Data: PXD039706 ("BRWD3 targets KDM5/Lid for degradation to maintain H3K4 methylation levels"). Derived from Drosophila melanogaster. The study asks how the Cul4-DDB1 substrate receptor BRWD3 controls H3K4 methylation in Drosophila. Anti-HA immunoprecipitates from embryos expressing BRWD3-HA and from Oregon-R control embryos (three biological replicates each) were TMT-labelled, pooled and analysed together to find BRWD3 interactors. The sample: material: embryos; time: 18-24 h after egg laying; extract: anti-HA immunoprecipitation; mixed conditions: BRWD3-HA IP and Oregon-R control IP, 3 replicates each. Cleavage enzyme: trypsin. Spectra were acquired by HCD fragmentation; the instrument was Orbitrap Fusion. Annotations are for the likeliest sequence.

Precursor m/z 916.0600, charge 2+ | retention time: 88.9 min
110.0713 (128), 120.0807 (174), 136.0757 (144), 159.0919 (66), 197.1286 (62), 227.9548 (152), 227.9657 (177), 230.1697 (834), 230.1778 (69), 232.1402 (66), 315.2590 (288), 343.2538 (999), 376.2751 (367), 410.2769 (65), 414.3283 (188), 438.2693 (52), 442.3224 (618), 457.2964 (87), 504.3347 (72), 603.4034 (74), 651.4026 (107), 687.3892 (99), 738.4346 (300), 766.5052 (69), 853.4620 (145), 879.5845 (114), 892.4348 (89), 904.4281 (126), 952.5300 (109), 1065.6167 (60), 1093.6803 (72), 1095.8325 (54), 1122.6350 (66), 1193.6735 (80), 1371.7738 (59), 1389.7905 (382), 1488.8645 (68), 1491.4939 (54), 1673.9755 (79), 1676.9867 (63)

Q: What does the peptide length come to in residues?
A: Its length is 13 residues.

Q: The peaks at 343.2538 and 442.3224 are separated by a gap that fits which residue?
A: The gap amounts to 99.0686; the matching residue is valine (V) at residue mass 99.0684.

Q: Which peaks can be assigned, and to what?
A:
y1+	376.28
y2+	504.33
y3+	651.40
y4+	738.43
y5+	853.46
y6+	952.53
y7+	1065.62
y8+	1122.64
y9+	1193.67
y11+	1389.79
y12+	1488.86
b1+	343.25
b2+	442.32
b6+	766.51
b7+	879.58
b9+	1093.68
y11-H2O+	1371.77
a1+	315.26
a2+	414.33
internal VP	197.13
internal PVAGL	438.27
immonium F	120.08
cleaved tag	230.17

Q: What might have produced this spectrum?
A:
- (+229.16)-LVPVAGLVDSFQK(+229.16) 99%

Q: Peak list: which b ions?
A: b1, b2, b6, b7 and b9.

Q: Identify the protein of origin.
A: ATP synthase subunit d, mitochondrial (ATPsynD, Q24251), residues 60 to 72.

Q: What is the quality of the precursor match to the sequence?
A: The mass error is +1.8 ppm, as the calculated m/z is 916.0583.

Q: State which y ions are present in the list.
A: y1, y2, y3, y4, y5, y6, y7, y8, y9, y11 and y12.